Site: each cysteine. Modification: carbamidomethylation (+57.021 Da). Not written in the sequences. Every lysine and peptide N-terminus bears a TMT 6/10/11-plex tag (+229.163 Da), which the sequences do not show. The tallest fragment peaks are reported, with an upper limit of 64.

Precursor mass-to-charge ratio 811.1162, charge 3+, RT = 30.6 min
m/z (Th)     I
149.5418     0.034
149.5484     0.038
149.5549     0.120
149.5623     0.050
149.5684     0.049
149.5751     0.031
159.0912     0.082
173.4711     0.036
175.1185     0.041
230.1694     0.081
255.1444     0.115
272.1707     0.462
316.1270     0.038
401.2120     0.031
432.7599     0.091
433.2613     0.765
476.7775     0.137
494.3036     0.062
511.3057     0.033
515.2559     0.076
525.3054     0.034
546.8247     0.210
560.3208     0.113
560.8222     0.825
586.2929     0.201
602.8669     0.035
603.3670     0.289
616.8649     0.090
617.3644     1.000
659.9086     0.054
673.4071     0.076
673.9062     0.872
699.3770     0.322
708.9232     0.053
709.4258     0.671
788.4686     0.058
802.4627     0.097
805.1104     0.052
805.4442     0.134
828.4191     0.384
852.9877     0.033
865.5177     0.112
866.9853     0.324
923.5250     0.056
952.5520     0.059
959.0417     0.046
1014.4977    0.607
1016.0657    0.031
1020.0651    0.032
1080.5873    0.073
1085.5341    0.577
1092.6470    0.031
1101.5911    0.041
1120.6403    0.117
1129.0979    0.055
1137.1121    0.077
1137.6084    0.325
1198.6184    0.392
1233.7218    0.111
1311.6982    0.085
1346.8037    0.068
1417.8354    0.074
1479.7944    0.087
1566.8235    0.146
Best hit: YKDSPAILAWELANEPR
ID confidence: 0.99
Molecular formula: C106[13C]8H177N25[15N]2O31; Theoretical neutral mass: 2430.3313 Da; Mass error: -1.9 ppm; Backbone bonds with an ion: 15 of 16; Source protein: Mannan endo-1,4-beta-mannosidase A (CTHT_0000550, G0RYT9); Organism: Chaetomium thermophilum; Order taken from the database: K2-D3
Annotation: imm W at 159.0912 | y1 at 175.1185 | cleaved tag at 230.1694 | y2-NH3 at 255.1444 | y2 at 272.1707 | internal WE at 316.1270 | y3 at 401.2120 | b3²⁺ at 433.2613 | b4²⁺ at 476.7775 | y4 at 515.2559 | b5²⁺ at 525.3054 | internal KDS at 560.3208 | b6²⁺ at 560.8222 | y5 at 586.2929 | b7²⁺ at 617.3644 | b8²⁺ at 673.9062 | y6 at 699.3770 | b9²⁺ at 709.4258 | b10²⁺ at 802.4627 | p-H2O³⁺ at 805.1104 | p-NH3³⁺ at 805.4442 | y7 at 828.4191 | b3 at 865.5177 | b11²⁺ at 866.9853 | b12²⁺ at 923.5250 | b4 at 952.5520 | b13²⁺ at 959.0417 | y8 at 1014.4977 | b14²⁺ at 1016.0657 | y16²⁺ at 1020.0651 | b15²⁺ at 1080.5873 | y9 at 1085.5341 | a6 at 1092.6470 | b6 at 1120.6403 | y10 at 1198.6184 | b7 at 1233.7218 | y11 at 1311.6982 | b8 at 1346.8037 | b9 at 1417.8354 | y13 at 1479.7944 | y14 at 1566.8235

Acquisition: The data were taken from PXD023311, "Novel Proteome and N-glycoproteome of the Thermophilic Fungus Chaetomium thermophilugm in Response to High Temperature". The analysed material came from Thermochaetoides thermophila. Proteins were digested with trypsin. MS2 spectra: HCD, acquired on Q Exactive Plus.